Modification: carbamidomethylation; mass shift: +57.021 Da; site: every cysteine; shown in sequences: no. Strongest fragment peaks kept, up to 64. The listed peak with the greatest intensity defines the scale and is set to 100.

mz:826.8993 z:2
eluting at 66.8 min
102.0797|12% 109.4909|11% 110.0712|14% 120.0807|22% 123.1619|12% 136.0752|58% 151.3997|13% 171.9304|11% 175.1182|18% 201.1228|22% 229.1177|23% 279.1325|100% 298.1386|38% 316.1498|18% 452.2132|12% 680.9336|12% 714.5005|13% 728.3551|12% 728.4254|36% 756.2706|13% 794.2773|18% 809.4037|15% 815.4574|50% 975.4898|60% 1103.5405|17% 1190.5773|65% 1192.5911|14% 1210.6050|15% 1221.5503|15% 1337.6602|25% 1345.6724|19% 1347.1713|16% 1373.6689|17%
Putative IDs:
1) DLSFSQCSPLELTR - very high
Modified residues: only the fixed ones; Formula: C70H113N19O25S; Matched intensity: 48%; Source protein: Uncharacterized protein LOC116298679 (LOC116298679, A0A6P8I6W4); Position in protein: 579-592; Measured neutral mass: 1651.784 Da; Order not fixed by the main ion series: D1-L2, P9-T13
Matched peaks: 1190.5773 -> y10 | 975.4898 -> y8 | 815.4574 -> y7 | 298.1386 -> b3-18 | 728.4254 -> y6 | 1337.6602 -> y11 | 229.1177 -> b2 | 201.1228 -> a2 | 120.0807 -> Imm-F | 316.1498 -> b3 | 175.1182 -> y1 | 1103.5405 -> y9

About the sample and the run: The specimen is from Actinia fragacea. Digested with trypsin. Acquisition instrument: Q Exactive HF.